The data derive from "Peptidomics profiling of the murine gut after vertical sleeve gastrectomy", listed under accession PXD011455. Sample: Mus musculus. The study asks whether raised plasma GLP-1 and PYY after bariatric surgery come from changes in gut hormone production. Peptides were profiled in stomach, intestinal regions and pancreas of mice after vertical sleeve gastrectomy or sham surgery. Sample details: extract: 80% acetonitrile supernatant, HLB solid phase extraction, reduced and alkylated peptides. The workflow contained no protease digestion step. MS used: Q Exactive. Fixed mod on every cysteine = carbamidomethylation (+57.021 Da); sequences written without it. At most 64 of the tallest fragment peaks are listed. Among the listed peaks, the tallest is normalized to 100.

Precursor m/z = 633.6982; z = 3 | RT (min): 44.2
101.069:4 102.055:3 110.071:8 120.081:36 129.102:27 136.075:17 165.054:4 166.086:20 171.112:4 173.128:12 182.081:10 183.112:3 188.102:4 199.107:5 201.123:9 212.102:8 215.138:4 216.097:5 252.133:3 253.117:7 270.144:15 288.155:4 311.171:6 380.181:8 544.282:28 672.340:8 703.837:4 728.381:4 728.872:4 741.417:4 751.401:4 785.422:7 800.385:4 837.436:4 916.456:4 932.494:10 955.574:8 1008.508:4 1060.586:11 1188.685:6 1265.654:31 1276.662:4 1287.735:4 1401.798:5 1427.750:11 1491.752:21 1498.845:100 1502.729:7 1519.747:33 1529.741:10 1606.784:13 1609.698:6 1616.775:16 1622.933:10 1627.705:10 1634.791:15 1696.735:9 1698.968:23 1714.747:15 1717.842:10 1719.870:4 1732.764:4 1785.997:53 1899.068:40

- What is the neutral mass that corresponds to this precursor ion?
  A neutral mass of 1898.073 Da follows from (m/z − 1.00728) × 3.

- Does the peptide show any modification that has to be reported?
  Modifications to report: none.

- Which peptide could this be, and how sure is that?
  #1 ISSLPNVKKFLQPGSQR, confident

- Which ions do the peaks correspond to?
  * 101.069 = imm. Q
* 120.081 = imm. F
* 173.128 = a2
* 183.112 = b2-H2O
* 188.102 = SQ-CO internal
* 201.123 = b2
* 212.102 = PN internal
* 216.097 = SQ internal
* 270.144 = b3-H2O
* 288.155 = b3
* 311.171 = PNV internal
* 544.282 = y5
* 672.340 = y6
* 741.417 = y13-NH3^2+
* 785.422 = y7
* 932.494 = y8
* 1060.586 = y9
* 1188.685 = y10
* 1401.798 = y12
* 1498.845 = y13
* 1698.968 = y15
* 1785.997 = y16
* 1899.068 = parent

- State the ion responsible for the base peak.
  The ion y13 accounts for m/z 1498.845: the last 13 residues (PNVKKFLQPGSQR), charge 1+.

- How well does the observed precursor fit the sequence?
  Error in ppm: -0.5 (calculated m/z 633.6985).